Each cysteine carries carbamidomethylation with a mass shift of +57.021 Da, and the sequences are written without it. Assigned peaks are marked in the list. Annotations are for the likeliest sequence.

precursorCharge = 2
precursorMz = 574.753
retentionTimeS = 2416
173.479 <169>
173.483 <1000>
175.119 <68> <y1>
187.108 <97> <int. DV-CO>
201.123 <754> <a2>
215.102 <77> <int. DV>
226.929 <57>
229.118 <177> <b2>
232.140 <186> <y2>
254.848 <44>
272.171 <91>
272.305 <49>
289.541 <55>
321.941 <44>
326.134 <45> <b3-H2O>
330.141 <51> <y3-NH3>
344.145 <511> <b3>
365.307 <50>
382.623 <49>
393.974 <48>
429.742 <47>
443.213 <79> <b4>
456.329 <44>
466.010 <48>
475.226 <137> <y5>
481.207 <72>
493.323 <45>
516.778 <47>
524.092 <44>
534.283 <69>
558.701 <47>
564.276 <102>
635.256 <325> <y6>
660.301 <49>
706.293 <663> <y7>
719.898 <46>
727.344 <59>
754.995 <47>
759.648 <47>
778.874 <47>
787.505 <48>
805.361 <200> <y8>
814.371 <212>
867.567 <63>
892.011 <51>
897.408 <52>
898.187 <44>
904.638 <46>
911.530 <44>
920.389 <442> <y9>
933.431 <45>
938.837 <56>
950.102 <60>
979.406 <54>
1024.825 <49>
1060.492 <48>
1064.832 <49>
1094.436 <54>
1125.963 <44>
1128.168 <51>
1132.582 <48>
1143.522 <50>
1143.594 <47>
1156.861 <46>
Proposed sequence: DIDVACGADGR
Confidence in the match: 99%
Chemical formula: C44H73N15O19S
Calculated mass: 1147.4928 Da
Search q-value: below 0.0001
Source protein: MOSC domain-containing protein (ARC, F8UWQ7)
Protein positions: 229-239
Neutral mass: 1147.491 Da

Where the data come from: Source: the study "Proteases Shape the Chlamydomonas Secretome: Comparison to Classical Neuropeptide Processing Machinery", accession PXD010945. Organism of origin: Chlamydomonas reinhardtii. Experimental condition: material: soluble secretome of mating gametes; extract: SDS-PAGE gel slice, tryptic digest. Digestion: trypsin. The fragmentation method was HCD, and the measurements were made on Orbitrap Fusion.